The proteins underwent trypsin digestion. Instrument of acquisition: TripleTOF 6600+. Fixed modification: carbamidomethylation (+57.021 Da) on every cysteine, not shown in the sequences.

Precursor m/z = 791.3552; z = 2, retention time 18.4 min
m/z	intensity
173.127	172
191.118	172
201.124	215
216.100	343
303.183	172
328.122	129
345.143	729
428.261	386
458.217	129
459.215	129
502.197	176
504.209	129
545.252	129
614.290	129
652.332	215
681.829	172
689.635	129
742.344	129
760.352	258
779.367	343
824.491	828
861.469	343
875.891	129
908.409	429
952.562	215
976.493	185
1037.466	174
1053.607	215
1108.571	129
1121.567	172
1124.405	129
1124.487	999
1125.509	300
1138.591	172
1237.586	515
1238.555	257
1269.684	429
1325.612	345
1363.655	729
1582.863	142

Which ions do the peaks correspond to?
y9 at 1124.487, b3 at 345.143, y10 at 1237.586, y7 at 908.409, b2 at 216.100, y6 at 779.367, y8 at 1037.466, y2 at 303.183, b4 at 458.217, b5 at 545.252

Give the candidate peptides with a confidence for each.
#1 TNEISEEVDFDQR (firm, 99%)

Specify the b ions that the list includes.
b2, b3, b4 and b5.

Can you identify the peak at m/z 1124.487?
Peak m/z 1124.487 -> y9: the last 9 residues (SEEVDFDQR), charge 1+.

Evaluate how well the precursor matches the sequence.
Against the calculated m/z of 791.3550, the error is +0.3 ppm.